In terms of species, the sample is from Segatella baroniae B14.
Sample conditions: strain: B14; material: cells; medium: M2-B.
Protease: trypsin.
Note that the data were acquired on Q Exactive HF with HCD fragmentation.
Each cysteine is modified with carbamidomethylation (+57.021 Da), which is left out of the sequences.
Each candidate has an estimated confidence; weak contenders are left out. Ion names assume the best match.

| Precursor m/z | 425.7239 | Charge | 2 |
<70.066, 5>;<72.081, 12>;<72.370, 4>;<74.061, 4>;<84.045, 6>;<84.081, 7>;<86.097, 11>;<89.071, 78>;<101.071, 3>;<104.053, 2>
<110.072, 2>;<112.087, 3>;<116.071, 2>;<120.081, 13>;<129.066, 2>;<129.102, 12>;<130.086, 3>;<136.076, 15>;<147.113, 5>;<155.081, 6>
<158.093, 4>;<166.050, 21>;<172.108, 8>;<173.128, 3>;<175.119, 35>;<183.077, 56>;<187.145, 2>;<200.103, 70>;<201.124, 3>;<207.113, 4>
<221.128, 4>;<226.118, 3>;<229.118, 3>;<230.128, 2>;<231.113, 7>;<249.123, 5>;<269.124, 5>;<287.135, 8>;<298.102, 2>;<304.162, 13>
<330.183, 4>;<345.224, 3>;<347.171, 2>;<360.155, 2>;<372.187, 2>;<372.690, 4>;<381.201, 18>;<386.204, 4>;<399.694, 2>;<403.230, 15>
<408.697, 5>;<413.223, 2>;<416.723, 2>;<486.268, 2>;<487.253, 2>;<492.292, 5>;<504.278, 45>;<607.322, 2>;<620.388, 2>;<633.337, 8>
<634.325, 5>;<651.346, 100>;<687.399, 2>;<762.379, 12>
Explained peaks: 175.119 is y1 +R; 304.162 is y2 +E; 403.230 is y3 +V; 504.278 is y4 +T; 651.346 is y5 +F; 200.103 is b2 +AQ; 347.171 is b3 +F; 158.093 is y1-NH3; 287.135 is y2-NH3; 386.204 is y3-NH3; 486.268 is y4-H2O; 487.253 is y4-NH3; 633.337 is y5-H2O; 634.325 is y5-NH3; 762.379 is y6-NH3; 381.201 is y6-H2O(2+); 183.077 is b2-NH3; 172.108 is a2; 416.723 is parent-H2O(2+); 173.128 is internal TV-CO; 201.124 is internal TV; 221.128 is internal FT-CO; 229.118 is internal VE; 231.113 is internal FT-H2O; 249.123 is internal FT; 72.081 is imm. V; 74.061 is imm. T; 84.045 is imm. E-H2O; 101.071 is imm. Q; 112.087 is imm. R-NH3; 120.081 is imm. F
Interpretation: AQFTVER
Confidence in the match: 0.99
Explained intensity: 68%
Bonds covered: 5 of 6
Taxon: Segatella baroniae
Observed mass: 849.433 Da
Order taken from the database: A1-Q2